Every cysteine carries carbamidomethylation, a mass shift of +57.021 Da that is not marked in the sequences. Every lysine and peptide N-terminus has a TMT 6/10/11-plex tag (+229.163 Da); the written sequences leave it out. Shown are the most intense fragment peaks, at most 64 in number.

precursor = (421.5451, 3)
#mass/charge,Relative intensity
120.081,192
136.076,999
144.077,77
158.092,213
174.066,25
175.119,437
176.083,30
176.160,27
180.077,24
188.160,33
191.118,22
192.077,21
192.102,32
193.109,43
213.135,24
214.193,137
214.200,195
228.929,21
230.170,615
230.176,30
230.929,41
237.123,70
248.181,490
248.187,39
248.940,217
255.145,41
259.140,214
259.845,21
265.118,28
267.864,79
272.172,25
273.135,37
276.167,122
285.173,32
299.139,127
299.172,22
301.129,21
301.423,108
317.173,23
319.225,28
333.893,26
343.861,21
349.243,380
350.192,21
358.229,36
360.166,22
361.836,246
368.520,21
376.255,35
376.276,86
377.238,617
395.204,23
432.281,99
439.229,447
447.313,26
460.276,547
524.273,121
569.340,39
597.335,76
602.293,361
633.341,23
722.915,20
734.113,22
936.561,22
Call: FM(ox)HYYTR [99%]
Explained intensity: 66%; Backbone bonds with an ion: 6 of 6; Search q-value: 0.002; From protein: Ankyrin repeat and IBR domain-containing protein 1 (Ankib1, Q6ZPS6); Position in protein: 599-605; Protein's organism: Mus musculus; Stretches of unproven order: none
Ions assigned:
F immonium	120.08
Y immonium	136.08
y1-NH3+	158.09
y1+	175.12
tag ion	230.17
internal YT-CO	237.12
y2-NH3+	259.14
internal YT	265.12
internal HY-CO	273.14
y2+	276.17
internal HY	301.13
a1+	349.24
b1+	377.24
y3+	439.23
b2-CH4SO+	460.28
b2+	524.27
b3-CH4SO+	597.34
y4+	602.29
a3+	633.34

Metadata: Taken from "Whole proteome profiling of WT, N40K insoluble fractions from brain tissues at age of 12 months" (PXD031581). The analysed material came from Mus musculus. Conditions of this sample: run type: fraction series; material: hippocampus; time: 12 months of age; extract: RIPA-insoluble fraction (8 M urea, 2% SDS); tmt mix: wild type and N40K transgenic; fraction: 30. Digested with trypsin. The mass spectrometer used was Q Exactive HF, with HCD as the fragmentation method.